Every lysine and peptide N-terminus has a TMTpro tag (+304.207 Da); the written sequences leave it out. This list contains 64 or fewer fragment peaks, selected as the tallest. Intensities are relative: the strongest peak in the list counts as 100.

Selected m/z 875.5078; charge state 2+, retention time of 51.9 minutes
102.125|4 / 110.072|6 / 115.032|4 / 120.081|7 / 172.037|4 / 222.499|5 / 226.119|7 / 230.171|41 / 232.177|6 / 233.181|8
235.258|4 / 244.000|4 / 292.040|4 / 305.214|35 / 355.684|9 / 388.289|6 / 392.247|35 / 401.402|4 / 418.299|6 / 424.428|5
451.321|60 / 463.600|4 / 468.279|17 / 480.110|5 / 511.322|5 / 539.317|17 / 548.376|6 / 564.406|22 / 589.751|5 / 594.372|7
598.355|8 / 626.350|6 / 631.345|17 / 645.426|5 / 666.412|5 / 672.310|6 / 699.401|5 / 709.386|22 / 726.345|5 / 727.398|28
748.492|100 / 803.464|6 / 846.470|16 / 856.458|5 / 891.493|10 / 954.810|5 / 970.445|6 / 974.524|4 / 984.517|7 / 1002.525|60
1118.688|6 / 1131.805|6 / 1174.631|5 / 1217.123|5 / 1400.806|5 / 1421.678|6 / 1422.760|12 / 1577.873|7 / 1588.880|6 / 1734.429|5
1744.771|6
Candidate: SFSTFQPSLK
Posterior probability: 99%
Modifications: only the fixed ones
Elemental formula: C69[13C]14H130N14[15N]4O22
Protein's organism: Mus musculus
Matched peaks:
120.08 → imm(F)
226.12 → int QP
305.21 → cleaved tag
392.25 → b1
451.32 → y1
511.32 → a2
539.32 → b2
564.41 → y2
598.36 → a3
626.35 → b3
699.40 → a4
709.39 → b4-H2O
727.40 → b4
748.49 → y4
856.46 → b5-H2O
974.52 → a6
984.52 → b6-H2O
1002.53 → b6

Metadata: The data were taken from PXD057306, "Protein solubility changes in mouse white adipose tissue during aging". The biological material was derived from Mus musculus. Conditions of this sample: run type: fraction series; material: white adipose tissue; fraction: basic pH reverse phase fraction 40. Protease: trypsin. Setup: Q Exactive HF, HCD.